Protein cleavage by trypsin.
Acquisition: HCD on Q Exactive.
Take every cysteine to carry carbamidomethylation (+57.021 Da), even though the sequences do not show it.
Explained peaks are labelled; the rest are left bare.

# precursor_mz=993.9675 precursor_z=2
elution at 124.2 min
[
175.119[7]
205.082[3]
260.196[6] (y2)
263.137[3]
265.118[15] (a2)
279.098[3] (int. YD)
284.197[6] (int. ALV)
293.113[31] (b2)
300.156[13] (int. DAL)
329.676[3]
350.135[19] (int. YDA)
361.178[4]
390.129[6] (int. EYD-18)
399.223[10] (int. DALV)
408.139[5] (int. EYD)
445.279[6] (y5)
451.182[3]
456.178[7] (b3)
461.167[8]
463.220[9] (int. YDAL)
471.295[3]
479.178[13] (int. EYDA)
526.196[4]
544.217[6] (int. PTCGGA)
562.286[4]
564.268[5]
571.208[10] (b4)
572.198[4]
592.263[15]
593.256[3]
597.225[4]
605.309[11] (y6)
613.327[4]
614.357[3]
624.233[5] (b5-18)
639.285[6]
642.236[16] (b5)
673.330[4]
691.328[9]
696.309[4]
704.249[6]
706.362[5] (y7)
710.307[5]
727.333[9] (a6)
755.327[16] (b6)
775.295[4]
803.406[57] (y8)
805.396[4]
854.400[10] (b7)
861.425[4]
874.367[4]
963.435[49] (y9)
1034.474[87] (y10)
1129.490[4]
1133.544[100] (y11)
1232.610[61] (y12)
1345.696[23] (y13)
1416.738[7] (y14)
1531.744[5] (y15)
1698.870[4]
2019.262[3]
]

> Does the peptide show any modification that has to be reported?
No, none to report.

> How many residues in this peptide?
Residue count: 18.

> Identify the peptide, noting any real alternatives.
#1 YEYDALVVACPTCGGALK	secure, 99%

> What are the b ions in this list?
b2, b3, b4, b5, b6 and b7.

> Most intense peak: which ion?
The peak at m/z 1133.544 belongs to y11, i.e. the last 11 residues (VACPTCGGALK), charge 1+.